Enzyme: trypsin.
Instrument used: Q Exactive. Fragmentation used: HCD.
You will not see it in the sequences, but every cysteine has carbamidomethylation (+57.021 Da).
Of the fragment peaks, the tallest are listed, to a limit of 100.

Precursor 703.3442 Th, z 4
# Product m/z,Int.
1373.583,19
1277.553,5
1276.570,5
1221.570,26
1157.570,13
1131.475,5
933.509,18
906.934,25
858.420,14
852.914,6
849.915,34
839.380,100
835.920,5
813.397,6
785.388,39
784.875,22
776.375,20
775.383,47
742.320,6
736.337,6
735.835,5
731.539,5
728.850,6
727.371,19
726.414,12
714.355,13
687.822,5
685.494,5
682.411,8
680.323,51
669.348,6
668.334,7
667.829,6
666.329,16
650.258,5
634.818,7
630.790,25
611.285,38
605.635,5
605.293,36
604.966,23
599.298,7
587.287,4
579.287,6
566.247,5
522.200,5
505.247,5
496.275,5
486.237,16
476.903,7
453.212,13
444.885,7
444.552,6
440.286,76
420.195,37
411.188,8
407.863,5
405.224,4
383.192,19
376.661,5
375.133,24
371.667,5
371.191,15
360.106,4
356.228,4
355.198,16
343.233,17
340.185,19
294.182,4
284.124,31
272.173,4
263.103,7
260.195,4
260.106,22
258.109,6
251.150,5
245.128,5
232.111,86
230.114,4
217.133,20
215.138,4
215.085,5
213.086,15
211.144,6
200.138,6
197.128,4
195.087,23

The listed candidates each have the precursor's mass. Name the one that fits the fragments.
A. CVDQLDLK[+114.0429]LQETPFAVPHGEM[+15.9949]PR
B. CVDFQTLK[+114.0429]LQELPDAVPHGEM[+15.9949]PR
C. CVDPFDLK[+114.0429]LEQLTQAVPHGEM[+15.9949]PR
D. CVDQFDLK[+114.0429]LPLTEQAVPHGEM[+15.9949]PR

(B)

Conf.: 0.99
Peak labels: y2 at 272.173, y6 at 742.320, y6(2+) at 371.667, y7 at 839.380, y7(2+) at 420.195, y9(2+) at 505.247, y11 at 1221.570, y11(2+) at 611.285, y11(3+) at 407.863, y12(2+) at 667.829, y15(2+) at 852.914, b2 at 260.106, b3 at 375.133, b4 at 522.200, b5 at 650.258, y7-64 at 775.383, y7-18(2+) at 411.188, y11-64 at 1157.570, y11-64(2+) at 579.287, a2 at 232.111, int(PDA) at 284.124, int(ELP) at 340.185, int(LQE) at 371.191, int(PDAV) at 383.192, int(AVPH) at 405.224, y12(2+) M+1 at 668.334